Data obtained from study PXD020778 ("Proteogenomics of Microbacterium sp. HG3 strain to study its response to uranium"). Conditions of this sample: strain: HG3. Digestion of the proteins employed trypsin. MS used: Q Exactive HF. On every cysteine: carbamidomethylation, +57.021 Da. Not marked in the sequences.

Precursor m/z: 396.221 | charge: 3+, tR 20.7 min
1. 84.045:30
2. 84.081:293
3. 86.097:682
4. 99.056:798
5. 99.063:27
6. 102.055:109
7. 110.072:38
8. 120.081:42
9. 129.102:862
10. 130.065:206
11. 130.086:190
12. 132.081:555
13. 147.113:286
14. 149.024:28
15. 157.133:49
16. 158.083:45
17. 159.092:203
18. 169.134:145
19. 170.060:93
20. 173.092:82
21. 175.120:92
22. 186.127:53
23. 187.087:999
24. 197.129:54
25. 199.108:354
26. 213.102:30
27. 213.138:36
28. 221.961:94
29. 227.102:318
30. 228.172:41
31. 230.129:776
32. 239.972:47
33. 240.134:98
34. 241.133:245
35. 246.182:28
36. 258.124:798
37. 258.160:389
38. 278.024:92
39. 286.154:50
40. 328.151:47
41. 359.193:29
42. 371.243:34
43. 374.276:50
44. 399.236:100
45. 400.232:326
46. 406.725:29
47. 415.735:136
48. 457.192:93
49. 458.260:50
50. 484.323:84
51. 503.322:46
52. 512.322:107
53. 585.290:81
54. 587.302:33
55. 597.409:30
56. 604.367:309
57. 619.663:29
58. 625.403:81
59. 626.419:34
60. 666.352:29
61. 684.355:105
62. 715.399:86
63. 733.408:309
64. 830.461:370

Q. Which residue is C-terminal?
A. K, lysine.

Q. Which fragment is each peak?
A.
84.045 imm. E-H2O
84.081 imm. K-NH3
102.055 imm. E
129.102 y_1-H2O+
130.086 y_1-NH3+
147.113 y_1+
159.092 imm. W
228.172 y_2-H2O+
230.129 a_2+
246.182 y_2+
258.124 b_2+
328.151 int PET
359.193 int TEK
374.276 y_3+
406.725 y_7-H2O++
415.735 y_7++
457.192 int PETE
458.260 int TEKV
503.322 y_4+
585.290 int PETEK
604.367 y_5+
684.355 int PETEKV
715.399 y_6-H2O+
733.408 y_6+
830.461 y_7+

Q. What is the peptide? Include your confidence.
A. AWVPETEKVK, near certain

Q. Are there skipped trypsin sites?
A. n = 1; after K8.